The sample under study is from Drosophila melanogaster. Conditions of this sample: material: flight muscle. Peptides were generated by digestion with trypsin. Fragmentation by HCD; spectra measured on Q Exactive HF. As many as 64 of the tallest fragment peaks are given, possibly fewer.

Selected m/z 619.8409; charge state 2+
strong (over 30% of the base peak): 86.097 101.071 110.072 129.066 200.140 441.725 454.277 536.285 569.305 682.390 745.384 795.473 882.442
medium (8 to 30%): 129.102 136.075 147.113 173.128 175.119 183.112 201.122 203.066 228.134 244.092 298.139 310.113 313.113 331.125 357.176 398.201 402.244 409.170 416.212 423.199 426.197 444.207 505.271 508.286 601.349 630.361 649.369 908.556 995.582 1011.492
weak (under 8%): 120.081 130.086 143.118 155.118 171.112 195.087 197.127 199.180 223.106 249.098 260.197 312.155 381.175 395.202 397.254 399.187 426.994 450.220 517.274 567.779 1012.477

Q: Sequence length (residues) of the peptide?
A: 12 residues in total.

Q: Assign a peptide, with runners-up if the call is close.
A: GADSLILDGHIK
Estimated confidence: 99%
Other possibilities: none in contention

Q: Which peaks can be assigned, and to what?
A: {"y1": 147.11, "y2": 260.20, "y3": 397.25, "y4": 454.28, "y5": 569.31, "y6": 682.39, "y7": 795.47, "y8": 908.56, "y9": 995.58, "b2": 129.07, "b3": 244.09, "b4": 331.13, "b5": 444.21, "y1-H2O": 129.10, "y1-NH3": 130.09, "b4-H2O": 313.11, "b5-H2O": 426.20, "a2": 101.07, "a5": 416.21, "internal SL-CO": 173.13, "internal SL-H2O": 183.11, "internal GH": 195.09, "internal SL": 201.12, "internal DS": 203.07, "internal DGH": 310.11, "internal LDGH": 423.20, "imm. L/I": 86.10, "imm. H": 110.07}
Likely interfering peptide: NLEHDLDNLR, 2+, precursor 619.80. Ions: y1 175.12, b2 228.13, b3 357.18, y3 402.24, y4 517.27, y5 630.36, y6 745.38, y7 882.44, y8 1011.49